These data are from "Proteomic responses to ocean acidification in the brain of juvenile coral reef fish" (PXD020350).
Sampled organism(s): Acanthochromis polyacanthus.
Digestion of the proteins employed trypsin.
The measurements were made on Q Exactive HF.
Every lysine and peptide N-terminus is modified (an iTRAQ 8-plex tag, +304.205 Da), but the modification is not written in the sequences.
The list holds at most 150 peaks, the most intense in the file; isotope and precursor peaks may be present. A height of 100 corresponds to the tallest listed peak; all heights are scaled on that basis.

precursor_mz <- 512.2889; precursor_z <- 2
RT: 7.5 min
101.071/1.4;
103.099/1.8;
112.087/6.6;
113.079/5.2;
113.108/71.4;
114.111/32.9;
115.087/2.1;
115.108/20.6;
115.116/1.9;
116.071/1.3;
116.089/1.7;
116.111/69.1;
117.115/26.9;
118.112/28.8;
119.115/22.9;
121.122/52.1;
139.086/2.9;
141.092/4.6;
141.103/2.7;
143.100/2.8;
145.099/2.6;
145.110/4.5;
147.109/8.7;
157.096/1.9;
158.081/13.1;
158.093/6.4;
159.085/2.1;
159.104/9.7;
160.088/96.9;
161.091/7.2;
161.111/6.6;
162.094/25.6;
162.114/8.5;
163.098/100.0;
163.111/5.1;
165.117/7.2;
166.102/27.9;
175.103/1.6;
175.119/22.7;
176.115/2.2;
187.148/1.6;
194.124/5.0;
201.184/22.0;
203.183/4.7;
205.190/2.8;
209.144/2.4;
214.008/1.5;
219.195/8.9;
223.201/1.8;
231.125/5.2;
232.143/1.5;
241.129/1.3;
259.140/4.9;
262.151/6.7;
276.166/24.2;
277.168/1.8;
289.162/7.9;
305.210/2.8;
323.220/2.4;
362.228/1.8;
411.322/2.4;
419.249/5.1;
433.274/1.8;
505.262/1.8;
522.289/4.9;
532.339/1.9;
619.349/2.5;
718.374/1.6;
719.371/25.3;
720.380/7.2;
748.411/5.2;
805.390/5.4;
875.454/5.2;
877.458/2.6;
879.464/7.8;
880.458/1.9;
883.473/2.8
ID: GGISETR
Estimated confidence: 0.75
Alternative assignments: GGLSETR (0.15)
Matched peaks (top candidate): y1 at 175.119, y2 at 276.166, b1 at 362.228, b2 at 419.249, b3 at 532.339, b5 at 748.411, y1-17 at 158.093, y2-17 at 259.140, imm R-17 at 112.087, intact tag at 305.210, tag reporter at 113.108, tag reporter at 114.111, tag reporter at 115.108, tag reporter at 115.116, tag reporter at 116.111, tag reporter at 117.115, tag reporter at 118.112, tag reporter at 119.115, tag reporter at 121.122, y2 M+1 at 277.168